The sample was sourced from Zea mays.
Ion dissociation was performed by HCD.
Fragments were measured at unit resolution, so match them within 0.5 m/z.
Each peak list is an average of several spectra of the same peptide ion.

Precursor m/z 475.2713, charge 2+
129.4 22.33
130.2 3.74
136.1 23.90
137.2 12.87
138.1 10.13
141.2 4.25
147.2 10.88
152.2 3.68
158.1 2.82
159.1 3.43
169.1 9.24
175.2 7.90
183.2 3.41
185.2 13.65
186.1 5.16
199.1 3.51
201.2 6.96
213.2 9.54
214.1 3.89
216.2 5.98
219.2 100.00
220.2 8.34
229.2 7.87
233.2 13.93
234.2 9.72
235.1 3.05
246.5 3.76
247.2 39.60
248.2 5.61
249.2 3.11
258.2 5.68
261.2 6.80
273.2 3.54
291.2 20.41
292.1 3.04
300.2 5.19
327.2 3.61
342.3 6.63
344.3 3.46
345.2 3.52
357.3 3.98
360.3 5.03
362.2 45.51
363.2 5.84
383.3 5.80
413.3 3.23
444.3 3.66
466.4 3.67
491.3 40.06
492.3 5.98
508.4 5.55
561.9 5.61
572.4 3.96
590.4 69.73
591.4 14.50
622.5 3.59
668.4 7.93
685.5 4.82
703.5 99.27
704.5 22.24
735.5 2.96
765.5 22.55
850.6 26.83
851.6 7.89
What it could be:
* VFIVEAGSK (99%)
Calculated monoisotopic mass: 948.5280 Da
Assigned peaks: 147.2 is y1, 216.2 is y2-H2O, 219.2 is a2, 229.2 is b2-H2O, 234.2 is y2, 247.2 is b2, 273.2 is y3-H2O, 291.2 is y3, 342.3 is b3-H2O, 344.3 is y4-H2O, 345.2 is y4-NH3, 360.3 is b3, 362.2 is y4, 363.2 is y4 isotope, 491.3 is y5, 492.3 is y5 isotope, 572.4 is y6-H2O, 590.4 is y6, 591.4 is y6 isotope, 685.5 is y7-H2O, 703.5 is y7, 704.5 is y7 isotope, 850.6 is y8, 851.6 is y8 isotope